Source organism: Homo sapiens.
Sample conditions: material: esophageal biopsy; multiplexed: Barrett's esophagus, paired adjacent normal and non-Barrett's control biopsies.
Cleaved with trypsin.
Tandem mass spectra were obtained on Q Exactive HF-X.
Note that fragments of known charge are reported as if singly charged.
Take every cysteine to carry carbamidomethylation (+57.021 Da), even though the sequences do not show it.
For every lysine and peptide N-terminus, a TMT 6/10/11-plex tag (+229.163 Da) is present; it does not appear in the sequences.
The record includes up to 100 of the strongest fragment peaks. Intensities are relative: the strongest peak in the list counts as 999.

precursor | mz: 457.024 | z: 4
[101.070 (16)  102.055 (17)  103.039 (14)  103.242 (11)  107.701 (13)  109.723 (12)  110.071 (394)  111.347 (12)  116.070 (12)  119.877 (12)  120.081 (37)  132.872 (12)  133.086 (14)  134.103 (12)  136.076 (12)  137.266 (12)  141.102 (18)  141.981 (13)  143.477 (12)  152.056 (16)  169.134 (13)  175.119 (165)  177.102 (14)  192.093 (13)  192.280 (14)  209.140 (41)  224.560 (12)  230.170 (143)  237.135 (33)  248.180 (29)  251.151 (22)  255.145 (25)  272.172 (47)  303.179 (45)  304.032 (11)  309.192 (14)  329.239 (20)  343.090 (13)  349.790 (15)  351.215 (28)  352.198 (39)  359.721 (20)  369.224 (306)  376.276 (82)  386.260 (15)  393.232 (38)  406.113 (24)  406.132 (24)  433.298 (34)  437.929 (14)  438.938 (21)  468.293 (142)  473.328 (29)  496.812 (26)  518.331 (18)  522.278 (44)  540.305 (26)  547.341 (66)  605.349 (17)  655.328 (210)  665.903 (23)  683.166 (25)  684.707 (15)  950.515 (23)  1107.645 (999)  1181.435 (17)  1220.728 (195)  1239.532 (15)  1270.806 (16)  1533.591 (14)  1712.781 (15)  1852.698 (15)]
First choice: YEIKDIHVPPR (high)
Mods: only the fixed ones; Calculated mass: 1824.0663 Da; Intensity explained: 71%; Bonds covered: 9 of 10; Source protein: Stomatin-like protein 2, mitochondrial (STOML2, Q9UJZ1); Measured neutral mass: 1824.067 Da; Stretches of unproven order: I3-K4
Labelled peaks: 102.06 -> Imm-E, 110.07 -> Imm-H, 136.08 -> Imm-Y, 175.12 -> y1, 209.14 -> internal HV-CO, 230.17 -> intact tag, 237.14 -> internal HV, 251.15 -> internal IH, 255.15 -> y2-NH3, 272.17 -> y2, 303.18 -> y5²⁺, 351.22 -> y3-H2O, 352.20 -> y3-NH3, 359.72 -> y6²⁺, 369.22 -> y3, 393.23 -> b1, 468.29 -> y4, 496.81 -> b4²⁺, 522.28 -> b2, 605.35 -> y5, 1107.65 -> b5, 1220.73 -> b6